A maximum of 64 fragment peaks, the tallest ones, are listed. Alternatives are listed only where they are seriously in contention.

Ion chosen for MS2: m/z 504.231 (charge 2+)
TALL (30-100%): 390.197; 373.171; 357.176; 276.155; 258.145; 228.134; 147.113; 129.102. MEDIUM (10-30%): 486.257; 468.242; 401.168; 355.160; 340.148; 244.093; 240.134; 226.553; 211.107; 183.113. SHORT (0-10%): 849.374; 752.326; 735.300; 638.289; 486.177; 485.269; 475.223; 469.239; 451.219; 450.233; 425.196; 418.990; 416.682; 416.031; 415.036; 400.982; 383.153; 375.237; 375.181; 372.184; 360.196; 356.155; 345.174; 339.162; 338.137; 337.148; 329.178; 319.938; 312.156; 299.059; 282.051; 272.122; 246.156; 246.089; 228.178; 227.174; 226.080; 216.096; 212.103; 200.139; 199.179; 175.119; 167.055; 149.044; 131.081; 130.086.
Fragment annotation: 131.08 a2; 175.12 y1; 228.13 a3; 246.16 y2; 360.20 y3; 416.68 y7-NH3 2+; 425.20 y7 2+; 475.22 y4; 638.29 y5; 735.30 y6-NH3; 752.33 y6; 849.37 y7
Peptide call: SAPNYDNAR (prob. 0.90)
Modified residues: none; Chemical formula: C41H62N14O16; Calculated mass: 1006.4468 Da; Backbone bonds with an ion: 7 of 8; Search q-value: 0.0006; Protein match: GLUG motif-containing protein (Ferpe_1998, H9UEV3); Position in protein: 629-637; Observed mass: 1006.447 Da; Stretches of unproven order: S1-A2

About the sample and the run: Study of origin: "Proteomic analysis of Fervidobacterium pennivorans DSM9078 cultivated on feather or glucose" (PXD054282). Organism: Fervidobacterium pennivorans DSM 9078. Digestion enzyme: trypsin. Data were collected on Orbitrap Exploris 480.